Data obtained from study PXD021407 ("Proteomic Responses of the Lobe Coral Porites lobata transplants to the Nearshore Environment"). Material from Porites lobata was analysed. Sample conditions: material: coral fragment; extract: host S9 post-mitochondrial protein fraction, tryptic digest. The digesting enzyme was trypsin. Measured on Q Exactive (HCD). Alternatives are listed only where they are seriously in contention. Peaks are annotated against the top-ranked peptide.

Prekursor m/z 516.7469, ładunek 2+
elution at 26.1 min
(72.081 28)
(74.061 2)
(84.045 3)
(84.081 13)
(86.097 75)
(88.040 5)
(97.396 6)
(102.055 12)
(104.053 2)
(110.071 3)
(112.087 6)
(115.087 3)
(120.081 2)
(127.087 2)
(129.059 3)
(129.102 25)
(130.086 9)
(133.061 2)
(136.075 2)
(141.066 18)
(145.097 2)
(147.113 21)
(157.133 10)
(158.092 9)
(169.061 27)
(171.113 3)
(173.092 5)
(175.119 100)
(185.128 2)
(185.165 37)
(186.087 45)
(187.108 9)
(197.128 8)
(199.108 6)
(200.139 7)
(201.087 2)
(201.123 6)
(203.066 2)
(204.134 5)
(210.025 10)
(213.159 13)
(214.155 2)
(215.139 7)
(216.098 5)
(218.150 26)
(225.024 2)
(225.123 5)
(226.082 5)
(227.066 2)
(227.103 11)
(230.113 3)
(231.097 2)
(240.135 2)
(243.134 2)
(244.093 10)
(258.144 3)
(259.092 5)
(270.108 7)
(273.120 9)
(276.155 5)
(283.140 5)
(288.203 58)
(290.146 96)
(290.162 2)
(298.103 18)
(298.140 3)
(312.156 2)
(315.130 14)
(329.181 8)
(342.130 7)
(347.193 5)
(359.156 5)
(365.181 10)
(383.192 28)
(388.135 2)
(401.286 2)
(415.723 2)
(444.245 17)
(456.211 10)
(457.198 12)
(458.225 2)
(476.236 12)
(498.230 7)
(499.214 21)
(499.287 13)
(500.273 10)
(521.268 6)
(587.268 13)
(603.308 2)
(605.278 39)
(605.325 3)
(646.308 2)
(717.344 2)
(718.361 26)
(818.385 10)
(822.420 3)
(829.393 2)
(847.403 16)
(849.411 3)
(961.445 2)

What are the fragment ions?
mz,ion
147.113,y1+ +K
218.150,y2+ +A
347.193,y3+ +E
476.236,y4+ +E
605.278,y5+ +E
718.361,y6+ +L
847.403,y7+ +E
961.445,y8+ +N
186.087,b2+ +AN
315.130,b3+ +E
129.102,y1-H2O+
130.086,y1-NH3+
200.139,y2-H2O+
201.123,y2-NH3+
329.181,y3-H2O+
458.225,y4-H2O+
587.268,y5-H2O+
829.393,y7-H2O+
169.061,b2-NH3+
298.103,b3-NH3+
158.092,a2+
388.135,int EEE
84.045,Imm-E-H2O
84.081,Imm-K-NH3
86.097,Imm-L/I
102.055,Imm-E

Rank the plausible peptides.
ANELEEEAK
Reliability: almost certain, 99%
Likely co-fragmented peptide: VLTASDPAEK [z=2] - b2+ 213.159, y2+ 276.155, y4+ 444.245, y6+ 646.308, y7+ 717.344, y8+ 818.385